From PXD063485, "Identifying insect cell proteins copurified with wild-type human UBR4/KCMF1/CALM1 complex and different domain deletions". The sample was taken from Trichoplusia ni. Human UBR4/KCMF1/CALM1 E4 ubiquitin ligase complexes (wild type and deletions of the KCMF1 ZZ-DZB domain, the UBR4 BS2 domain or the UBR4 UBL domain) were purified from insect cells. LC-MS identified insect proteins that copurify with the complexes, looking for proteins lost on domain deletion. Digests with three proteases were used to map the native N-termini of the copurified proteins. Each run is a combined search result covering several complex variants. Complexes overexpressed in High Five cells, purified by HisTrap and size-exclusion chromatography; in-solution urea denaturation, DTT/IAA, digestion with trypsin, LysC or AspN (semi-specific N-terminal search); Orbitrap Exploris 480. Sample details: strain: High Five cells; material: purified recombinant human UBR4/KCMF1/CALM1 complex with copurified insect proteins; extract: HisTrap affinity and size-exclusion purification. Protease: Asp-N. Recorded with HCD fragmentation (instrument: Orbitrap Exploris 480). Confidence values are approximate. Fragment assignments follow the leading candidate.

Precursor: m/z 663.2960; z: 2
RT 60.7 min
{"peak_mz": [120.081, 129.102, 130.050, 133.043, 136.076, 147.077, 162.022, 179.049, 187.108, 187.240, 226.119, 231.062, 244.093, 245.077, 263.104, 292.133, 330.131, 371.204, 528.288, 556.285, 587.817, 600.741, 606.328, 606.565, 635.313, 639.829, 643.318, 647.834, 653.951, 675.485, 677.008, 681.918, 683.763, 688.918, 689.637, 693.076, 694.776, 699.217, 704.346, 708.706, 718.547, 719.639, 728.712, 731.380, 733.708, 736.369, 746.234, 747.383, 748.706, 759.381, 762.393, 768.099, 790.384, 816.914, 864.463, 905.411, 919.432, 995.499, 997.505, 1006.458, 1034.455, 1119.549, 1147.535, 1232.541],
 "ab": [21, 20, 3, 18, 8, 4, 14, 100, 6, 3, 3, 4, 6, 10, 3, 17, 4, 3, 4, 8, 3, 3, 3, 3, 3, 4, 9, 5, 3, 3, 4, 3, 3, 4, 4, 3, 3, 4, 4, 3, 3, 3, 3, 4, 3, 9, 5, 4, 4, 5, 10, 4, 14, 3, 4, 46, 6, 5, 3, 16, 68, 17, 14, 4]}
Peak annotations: 179.049: y1; 292.133: y2; 371.204: b3; 556.285: b5; 643.318: b6; 790.384: b7; 905.411: b8; 1034.455: b9; 1147.535: b10; 187.108: a2; 528.288: a5; 762.393: a7; 1006.458: a9; 1119.549: a10; 245.077: internal-DE; 263.104: internal-FD; 120.081: Imm-F; 133.043: Imm-C(cam)
Rank 1: DVRNASFDELC(+57.02) (confidence 0.99)
Mods: carbamidomethylation on C11
Elemental formula: C54H84N16O21S
Calculated monoisotopic mass: 1324.5718 Da
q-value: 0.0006
Protein match: Protein virilizer (LOC113498227, A0A7E5W057)
Taxon: Trichoplusia ni